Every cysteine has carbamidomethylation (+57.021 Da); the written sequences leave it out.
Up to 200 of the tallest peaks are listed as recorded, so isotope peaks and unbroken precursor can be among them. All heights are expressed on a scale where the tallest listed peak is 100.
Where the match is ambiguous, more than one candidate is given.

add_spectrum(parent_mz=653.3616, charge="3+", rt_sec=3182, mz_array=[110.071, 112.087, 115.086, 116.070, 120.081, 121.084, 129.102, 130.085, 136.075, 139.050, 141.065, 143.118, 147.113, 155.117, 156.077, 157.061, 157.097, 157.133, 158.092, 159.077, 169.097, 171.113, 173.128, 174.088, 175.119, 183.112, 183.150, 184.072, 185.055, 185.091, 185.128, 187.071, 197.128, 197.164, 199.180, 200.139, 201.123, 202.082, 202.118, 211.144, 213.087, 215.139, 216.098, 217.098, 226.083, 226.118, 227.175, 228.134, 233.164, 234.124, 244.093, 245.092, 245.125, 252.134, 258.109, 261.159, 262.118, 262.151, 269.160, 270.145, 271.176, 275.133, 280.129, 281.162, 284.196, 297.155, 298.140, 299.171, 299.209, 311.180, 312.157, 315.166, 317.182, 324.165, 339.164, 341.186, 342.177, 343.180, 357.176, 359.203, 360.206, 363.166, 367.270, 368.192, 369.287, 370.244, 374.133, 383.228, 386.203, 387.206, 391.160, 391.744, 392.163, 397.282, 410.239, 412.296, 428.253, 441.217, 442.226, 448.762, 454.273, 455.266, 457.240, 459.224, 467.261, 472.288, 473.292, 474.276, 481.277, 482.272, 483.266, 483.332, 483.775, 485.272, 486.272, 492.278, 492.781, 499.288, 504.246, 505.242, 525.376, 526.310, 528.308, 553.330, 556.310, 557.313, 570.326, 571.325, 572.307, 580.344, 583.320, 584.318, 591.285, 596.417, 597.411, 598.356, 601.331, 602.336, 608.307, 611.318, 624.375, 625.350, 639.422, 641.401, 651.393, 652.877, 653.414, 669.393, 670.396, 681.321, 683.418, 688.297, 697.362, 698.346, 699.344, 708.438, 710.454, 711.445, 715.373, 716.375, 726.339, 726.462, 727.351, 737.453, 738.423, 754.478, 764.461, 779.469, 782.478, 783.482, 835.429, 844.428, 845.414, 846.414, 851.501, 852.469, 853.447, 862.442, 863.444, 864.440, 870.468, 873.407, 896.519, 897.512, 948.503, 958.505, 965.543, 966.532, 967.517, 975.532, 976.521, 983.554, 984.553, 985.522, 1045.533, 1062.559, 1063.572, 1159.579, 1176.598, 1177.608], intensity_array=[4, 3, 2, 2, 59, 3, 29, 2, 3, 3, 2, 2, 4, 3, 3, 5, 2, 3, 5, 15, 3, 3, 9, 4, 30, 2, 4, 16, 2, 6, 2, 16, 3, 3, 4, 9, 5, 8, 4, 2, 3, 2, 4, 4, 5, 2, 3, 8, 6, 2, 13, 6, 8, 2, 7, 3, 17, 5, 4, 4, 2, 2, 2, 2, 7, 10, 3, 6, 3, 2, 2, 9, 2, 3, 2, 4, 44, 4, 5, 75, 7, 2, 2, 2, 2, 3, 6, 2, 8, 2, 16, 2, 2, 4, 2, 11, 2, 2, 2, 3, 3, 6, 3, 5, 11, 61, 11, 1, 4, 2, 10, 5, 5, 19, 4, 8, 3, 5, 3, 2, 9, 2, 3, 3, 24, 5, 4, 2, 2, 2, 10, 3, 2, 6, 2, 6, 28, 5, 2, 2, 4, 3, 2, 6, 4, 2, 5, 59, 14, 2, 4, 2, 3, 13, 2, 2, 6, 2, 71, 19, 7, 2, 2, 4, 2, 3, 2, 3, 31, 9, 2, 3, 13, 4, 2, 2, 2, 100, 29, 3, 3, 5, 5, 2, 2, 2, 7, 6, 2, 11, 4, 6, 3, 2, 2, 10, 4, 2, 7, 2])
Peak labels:
175.119 y1
262.151 y2
359.203 y3
472.288 y4
601.331 y5
715.373 y6
862.442 y7
975.532 y8
1062.559 y9
1176.598 y10
187.071 b2
258.109 b3
386.203 b4
485.272 b5
556.310 b6
669.393 b7
782.478 b8
391.744 b8++
896.519 b9
448.762 b9++
983.554 b10
492.278 b10++
158.092 y1-NH3
245.125 y2-NH3
342.177 y3-NH3
454.273 y4-H2O
455.266 y4-NH3
228.134 y4-NH3++
583.320 y5-H2O
697.362 y6-H2O
698.346 y6-NH3
844.428 y7-H2O
845.414 y7-NH3
958.505 y8-NH3
1045.533 y9-NH3
1159.579 y10-NH3
368.192 b4-H2O
185.091 b4-NH3++
467.261 b5-H2O
270.145 b6-NH3++
764.461 b8-H2O
383.228 b8-NH3++
965.543 b10-H2O
966.532 b10-NH3
159.077 a2
641.401 a7
754.478 a8
143.118 int. VA-CO
157.133 int. AL-CO
171.113 int. VA
173.128 int. SL-CO
174.088 int. NS-CO
183.112 int. SL-H2O
183.150 int. LP-CO
184.072 int. NS-H2O
185.128 int. AL
199.180 int. LI-CO
200.139 int. AK
201.123 int. SL
202.082 int. NS
211.144 int. LP
216.098 int. NE-CO
226.083 int. NE-H2O
227.175 int. LI
233.164 int. LF-CO
234.124 int. FN-CO
244.093 int. NE
261.159 int. LF
262.118 int. FN
271.176 int. AAK
284.196 int. VAL
297.155 int. INS-H2O
299.209 int. AKV
315.166 int. INS
339.164 int. NEL-H2O
357.176 int. NEL
370.244 int. AAKV
391.160 int. FNE
397.282 int. VALI
428.253 int. LINS
504.246 int. LFNE
112.087 imm(R-NH3)
120.081 imm(F)
121.084 imm(F) M+1
343.180 y3-NH3 M+1
360.206 y3 M+1
387.206 b4 M+1
392.163 int. FNE M+1
473.292 y4 M+1
486.272 b5 M+1
492.781 b10++ M+1
557.313 b6 M+1
584.318 y5-H2O M+1
602.336 y5 M+1
670.396 b7 M+1
699.344 y6-NH3 M+1
716.375 y6 M+1
783.482 b8 M+1
846.414 y7-NH3 M+1
863.444 y7 M+1
984.553 b10 M+1
1063.572 y9 M+1
1177.608 y10 M+1
Match: DAAKVALINSLFNELPSR - 0.99
Chemical formula: C87H144N24O27
Calculated monoisotopic mass: 1957.0633 Da
Precursor error: -0.2 ppm
Bonds covered: 16 of 17

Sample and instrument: Experimental condition: run type: standard. Which fragmentation method? HCD. Sample: chemically synthesised peptides.